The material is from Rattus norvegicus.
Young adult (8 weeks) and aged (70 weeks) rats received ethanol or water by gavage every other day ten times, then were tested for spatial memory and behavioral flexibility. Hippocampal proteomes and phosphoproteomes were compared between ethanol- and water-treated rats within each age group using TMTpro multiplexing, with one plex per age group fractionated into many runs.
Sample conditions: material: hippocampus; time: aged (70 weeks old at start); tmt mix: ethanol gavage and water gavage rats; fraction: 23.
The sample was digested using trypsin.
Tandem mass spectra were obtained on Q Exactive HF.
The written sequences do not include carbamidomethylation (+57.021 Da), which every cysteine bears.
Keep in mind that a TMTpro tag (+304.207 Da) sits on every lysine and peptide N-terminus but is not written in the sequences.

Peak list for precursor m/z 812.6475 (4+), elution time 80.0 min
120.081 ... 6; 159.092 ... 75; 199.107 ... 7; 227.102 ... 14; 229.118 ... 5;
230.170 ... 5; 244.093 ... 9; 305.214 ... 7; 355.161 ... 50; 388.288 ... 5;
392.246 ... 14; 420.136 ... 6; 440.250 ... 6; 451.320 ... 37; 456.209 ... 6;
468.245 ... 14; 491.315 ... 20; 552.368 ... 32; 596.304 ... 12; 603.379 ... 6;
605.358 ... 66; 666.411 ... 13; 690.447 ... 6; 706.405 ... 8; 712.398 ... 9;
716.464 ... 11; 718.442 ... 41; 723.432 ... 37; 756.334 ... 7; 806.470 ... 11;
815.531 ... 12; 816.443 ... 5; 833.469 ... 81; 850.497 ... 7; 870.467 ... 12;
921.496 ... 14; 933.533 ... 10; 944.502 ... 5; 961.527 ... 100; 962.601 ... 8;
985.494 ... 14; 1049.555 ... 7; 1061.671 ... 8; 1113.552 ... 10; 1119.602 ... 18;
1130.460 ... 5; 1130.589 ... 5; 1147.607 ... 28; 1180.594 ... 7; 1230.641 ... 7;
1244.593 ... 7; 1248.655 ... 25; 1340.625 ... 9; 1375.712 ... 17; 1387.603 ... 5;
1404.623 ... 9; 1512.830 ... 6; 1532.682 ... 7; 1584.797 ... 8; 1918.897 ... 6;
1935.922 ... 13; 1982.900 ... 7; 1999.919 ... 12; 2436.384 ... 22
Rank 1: SVNLDQWTPEQIQCMQDM[+15.9949]GNTK (near certain)
Chemical formula: C124[13C]14H221N33[15N]4O46S3; Theoretical neutral mass: 3246.5605 Da; Precursor mass error: +0.1 ppm; Cleavages seen: 18 of 21; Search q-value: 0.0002; Precursor neutral mass: 3246.561 Da; Stretches of unproven order: P9-I12
Fragment assignments:
120.081 ... 6 ?; 159.092 ... 75 imm. W; 199.107 ... 7 int. TP; 227.102 ... 14 int. PE; 229.118 ... 5 int. LD;
230.170 ... 5 ?; 244.093 ... 9 int. DQ; 305.214 ... 7 whole tag; 355.161 ... 50 int. PEQ; 388.288 ... 5 ?;
392.246 ... 14 b1; 420.136 ... 6 int. QCM; 440.250 ... 6 ?; 451.320 ... 37 y1; 456.209 ... 6 int. TPEQ;
468.245 ... 14 int. PEQI; 491.315 ... 20 b2; 552.368 ... 32 y2; 596.304 ... 12 int. PEQIQ; 603.379 ... 6 ?;
605.358 ... 66 b3; 666.411 ... 13 y3; 690.447 ... 6 a4; 706.405 ... 8 y4-17; 712.398 ... 9 ?;
716.464 ... 11 ?; 718.442 ... 41 b4; 723.432 ... 37 y4; 756.334 ... 7 int. PEQIQC; 806.470 ... 11 y5-64;
815.531 ... 12 ?; 816.443 ... 5 b5-17; 833.469 ... 81 b5; 850.497 ... 7 ?; 870.467 ... 12 y5;
921.496 ... 14 y6-64; 933.533 ... 10 a6; 944.502 ... 5 b6-17; 961.527 ... 100 b6; 962.601 ... 8 ?;
985.494 ... 14 y6; 1049.555 ... 7 y7-64; 1061.671 ... 8 ?; 1113.552 ... 10 y7; 1119.602 ... 18 ?;
1130.460 ... 5 ?; 1130.589 ... 5 b7-17; 1147.607 ... 28 b7; 1180.594 ... 7 y8-64; 1230.641 ... 7 b8-18;
1244.593 ... 7 y8; 1248.655 ... 25 b8; 1340.625 ... 9 y9-64; 1375.712 ... 17 ?; 1387.603 ... 5 y9-17;
1404.623 ... 9 y9; 1512.830 ... 6 ?; 1532.682 ... 7 y10; 1584.797 ... 8 b11-18; 1918.897 ... 6 ?;
1935.922 ... 13 y14-64; 1982.900 ... 7 y14-17; 1999.919 ... 12 y14; 2436.384 ... 22 ?